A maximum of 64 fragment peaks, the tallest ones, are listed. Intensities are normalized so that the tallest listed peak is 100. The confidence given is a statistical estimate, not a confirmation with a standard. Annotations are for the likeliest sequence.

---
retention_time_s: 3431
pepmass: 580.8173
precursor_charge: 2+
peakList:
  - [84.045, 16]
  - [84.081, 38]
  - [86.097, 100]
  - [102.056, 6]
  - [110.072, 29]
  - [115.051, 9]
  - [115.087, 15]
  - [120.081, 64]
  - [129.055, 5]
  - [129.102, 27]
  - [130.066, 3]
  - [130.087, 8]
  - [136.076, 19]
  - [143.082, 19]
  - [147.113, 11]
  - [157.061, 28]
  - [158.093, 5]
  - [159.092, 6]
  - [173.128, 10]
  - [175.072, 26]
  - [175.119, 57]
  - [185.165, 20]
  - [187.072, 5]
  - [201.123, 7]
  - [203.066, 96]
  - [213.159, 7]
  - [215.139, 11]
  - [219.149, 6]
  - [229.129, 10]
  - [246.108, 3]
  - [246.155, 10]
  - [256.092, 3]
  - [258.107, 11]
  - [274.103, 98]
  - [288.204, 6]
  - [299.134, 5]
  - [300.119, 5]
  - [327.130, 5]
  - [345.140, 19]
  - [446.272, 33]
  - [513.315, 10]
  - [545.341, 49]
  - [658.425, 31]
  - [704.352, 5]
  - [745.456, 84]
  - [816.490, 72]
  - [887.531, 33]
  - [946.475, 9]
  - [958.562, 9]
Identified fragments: [(175.12, "y1"), (246.16, "y2"), (446.27, "y4"), (545.34, "y5"), (658.43, "y6"), (745.46, "y7"), (816.49, "y8"), (887.53, "y9"), (958.56, "y10"), (203.07, "b2"), (274.10, "b3"), (345.14, "b4"), (158.09, "y1-NH3"), (229.13, "y2-NH3"), (256.09, "b3-H2O"), (327.13, "b4-H2O"), (175.07, "a2"), (246.11, "a3"), (115.09, "internal AA-CO"), (143.08, "internal AA"), (173.13, "internal SL-CO"), (185.17, "internal LV-CO"), (187.07, "internal DA"), (201.12, "internal SL"), (213.16, "internal LV"), (258.11, "internal DAA"), (86.10, "Imm-L/I")]
Possible sequences:
* SDAAASLVSLAR (99%)
Mods: none | Elemental formula: C48H85N15O18 | Calculated mass: 1159.6197 Da | Intensity explained: 72% | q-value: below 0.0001

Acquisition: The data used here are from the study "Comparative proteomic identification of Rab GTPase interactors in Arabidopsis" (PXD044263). Sampled organism(s): Arabidopsis thaliana. Sample conditions: strain: Col-0; material: roots; treatment: naphthyl acetic acid; dose: 5 µM; time: 3 days after treatment (17 days growth); medium: 0.3x Murashige and Skoog, 1% sucrose, liquid; extract: anti-GFP co-immunoprecipitation of crosslinked microsomes. Enzyme: trypsin. Measurements were performed with Q Exactive as the instrument.